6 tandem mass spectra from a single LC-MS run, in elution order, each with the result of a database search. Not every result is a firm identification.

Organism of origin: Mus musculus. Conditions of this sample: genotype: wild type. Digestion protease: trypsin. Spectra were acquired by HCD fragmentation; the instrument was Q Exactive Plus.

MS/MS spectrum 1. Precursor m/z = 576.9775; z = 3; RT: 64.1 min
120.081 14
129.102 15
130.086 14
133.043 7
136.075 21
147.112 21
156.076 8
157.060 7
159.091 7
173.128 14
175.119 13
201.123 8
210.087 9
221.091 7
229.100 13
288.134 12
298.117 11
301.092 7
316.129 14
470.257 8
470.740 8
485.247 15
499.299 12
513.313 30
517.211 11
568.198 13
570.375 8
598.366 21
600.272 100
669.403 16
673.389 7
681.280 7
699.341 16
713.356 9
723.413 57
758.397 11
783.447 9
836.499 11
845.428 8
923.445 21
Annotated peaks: 175.12 -> y(1), 513.31 -> y(5), 758.40 -> y(7), 845.43 -> y(8), 499.30 -> b(4), 598.37 -> b(5), 669.40 -> b(6), 783.45 -> b(7), 570.38 -> a(5)
Candidate sequences:
1. [Carbamidomethyl]-RTALVANTSNMPVAAR [0.60]

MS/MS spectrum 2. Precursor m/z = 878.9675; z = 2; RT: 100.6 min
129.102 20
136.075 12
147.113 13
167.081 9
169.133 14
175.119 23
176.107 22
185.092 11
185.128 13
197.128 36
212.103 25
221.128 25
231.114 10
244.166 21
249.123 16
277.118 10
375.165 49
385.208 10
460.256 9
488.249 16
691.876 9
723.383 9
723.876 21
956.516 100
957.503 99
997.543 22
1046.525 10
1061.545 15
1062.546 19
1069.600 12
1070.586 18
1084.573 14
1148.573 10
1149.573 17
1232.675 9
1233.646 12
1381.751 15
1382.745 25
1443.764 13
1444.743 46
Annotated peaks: 175.12 -> y(1), 956.52 -> y(8), 1069.60 -> y(9), 1444.74 -> y(12), 185.13 -> b(2), 136.08 -> Imm-Y
Candidate sequences:
1. IAQPN[Deamidated]YIPTQQDVLR [0.30]
2. IAQPNYIPTQQ[Deamidated]DVLR [0.30]
3. IAQPNYIPTQ[Deamidated]QDVLR [0.25]

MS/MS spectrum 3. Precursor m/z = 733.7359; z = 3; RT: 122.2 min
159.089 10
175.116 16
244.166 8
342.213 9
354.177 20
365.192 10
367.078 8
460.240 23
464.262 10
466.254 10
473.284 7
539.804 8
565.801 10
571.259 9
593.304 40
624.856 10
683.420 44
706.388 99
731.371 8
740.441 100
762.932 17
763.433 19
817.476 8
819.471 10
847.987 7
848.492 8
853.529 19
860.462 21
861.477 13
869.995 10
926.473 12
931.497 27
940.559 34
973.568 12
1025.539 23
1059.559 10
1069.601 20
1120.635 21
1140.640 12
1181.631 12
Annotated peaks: 175.12 -> y(1), 473.28 -> y(4), 683.42 -> y(6), 342.21 -> y(6)(2+), 740.44 -> y(7), 853.53 -> y(8), 940.56 -> y(9), 1069.60 -> y(10), 1140.64 -> y(11), 365.19 -> b(3), 464.26 -> b(4), 593.30 -> b(5), 706.39 -> b(6), 860.46 -> b(8), 931.50 -> b(9), 466.25 -> b(9)(2+), 1059.56 -> b(10), 565.80 -> b(11)(2+), 354.18 -> int PGAQ
Candidate sequences:
1. [Carbamidomethyl]-GIHVEIPGAQAESLGPLQVAR [0.50]
2. GIH[Carbamidomethyl]VEIPGAQAESLGPLQVAR [0.20]

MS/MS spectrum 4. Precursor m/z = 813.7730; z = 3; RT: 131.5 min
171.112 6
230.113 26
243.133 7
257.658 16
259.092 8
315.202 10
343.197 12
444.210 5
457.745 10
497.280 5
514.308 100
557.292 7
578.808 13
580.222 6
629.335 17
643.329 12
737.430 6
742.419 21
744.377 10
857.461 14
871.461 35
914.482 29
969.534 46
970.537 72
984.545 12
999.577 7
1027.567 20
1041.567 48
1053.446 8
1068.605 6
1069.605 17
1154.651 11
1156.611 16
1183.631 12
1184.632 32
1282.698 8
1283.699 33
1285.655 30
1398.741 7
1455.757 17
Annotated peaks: 514.31 -> y(4), 257.66 -> y(4)(2+), 629.34 -> y(5), 742.42 -> y(6), 871.46 -> y(7), 984.55 -> y(8), 1041.57 -> y(9), 1154.65 -> y(10), 1283.70 -> y(11), 744.38 -> b(6), 857.46 -> b(7), 914.48 -> b(8), 457.75 -> b(8)(2+), 1027.57 -> b(9), 1156.61 -> b(10), 578.81 -> b(10)(2+), 1285.66 -> b(11), 643.33 -> b(11)(2+), 1398.74 -> b(12), 1455.76 -> b(13), 497.28 -> y(4)-NH3, 999.58 -> a(9), 171.11 -> int LG, 230.11 -> int TQ, 243.13 -> int LE, 259.09 -> int EE
Candidate sequences:
1. RPFTQNLGLEELGIELDPK[Carbamidomethyl]GR [0.70]

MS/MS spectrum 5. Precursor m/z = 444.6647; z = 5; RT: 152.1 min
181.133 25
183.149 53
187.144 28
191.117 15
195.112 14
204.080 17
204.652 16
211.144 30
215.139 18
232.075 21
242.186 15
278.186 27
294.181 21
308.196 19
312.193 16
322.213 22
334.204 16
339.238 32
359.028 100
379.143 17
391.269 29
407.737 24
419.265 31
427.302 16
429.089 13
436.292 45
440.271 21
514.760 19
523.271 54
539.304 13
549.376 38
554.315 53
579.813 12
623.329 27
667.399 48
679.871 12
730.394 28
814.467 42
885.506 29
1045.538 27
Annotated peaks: 440.27 -> y(3), 554.32 -> y(4), 667.40 -> y(5), 334.20 -> y(5)(2+), 814.47 -> y(6), 407.74 -> y(6)(2+), 885.51 -> y(7), 1045.54 -> y(8), 523.27 -> y(8)(2+), 579.81 -> y(9)(2+), 623.33 -> y(10)(2+), 679.87 -> y(11)(2+), 730.39 -> y(12)(2+), 242.19 -> b(2), 339.24 -> b(3), 436.29 -> b(4), 549.38 -> b(5), 514.76 -> y(8)-NH3(2+), 322.21 -> b(3)-NH3, 419.27 -> b(4)-NH3, 183.15 -> int LP-CO, 187.14 -> int LT-CO, 195.11 -> int PP, 204.08 -> int C[Carbamidomethyl]A-CO, 211.14 -> int LP, 215.14 -> int LT, 232.08 -> int C[Carbamidomethyl]A, 294.18 -> int PLT-H2O, 308.20 -> int LPP, 312.19 -> int PLT, 379.14 -> int C[Carbamidomethyl]AF
Candidate sequences:
1. KLPPLPLTLSLC[Carbamidomethyl]AFLNHRK at M+1 [0.99]

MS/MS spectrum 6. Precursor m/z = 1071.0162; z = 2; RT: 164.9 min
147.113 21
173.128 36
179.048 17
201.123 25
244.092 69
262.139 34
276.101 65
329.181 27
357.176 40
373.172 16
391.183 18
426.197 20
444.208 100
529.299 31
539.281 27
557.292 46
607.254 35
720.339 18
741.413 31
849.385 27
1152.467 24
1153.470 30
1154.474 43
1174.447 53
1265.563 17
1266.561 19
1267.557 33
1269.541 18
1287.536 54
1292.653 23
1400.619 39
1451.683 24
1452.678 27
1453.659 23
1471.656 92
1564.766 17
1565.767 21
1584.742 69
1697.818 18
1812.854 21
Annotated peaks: 147.11 -> y(1), 262.14 -> y(2), 391.18 -> y(3), 607.25 -> y(5), 720.34 -> y(6), 849.39 -> y(7), 1174.45 -> y(10), 1287.54 -> y(11), 1400.62 -> y(12), 1471.66 -> y(13), 1584.74 -> y(14), 1697.82 -> y(15), 1812.85 -> y(16), 201.12 -> b(2), 329.18 -> b(3), 444.21 -> b(4), 557.29 -> b(5), 741.41 -> b(7), 1292.65 -> b(12), 373.17 -> y(3)-H2O, 1453.66 -> y(13)-H2O, 426.20 -> b(4)-H2O, 539.28 -> b(5)-H2O, 173.13 -> a(2), 529.30 -> a(5), 244.09 -> int QD, 357.18 -> int LQD
Candidate sequences:
1. SLQDIIAILGMDELSEEDK + a sodium ion in place of a proton (+21.982 Da) (site open) [0.90]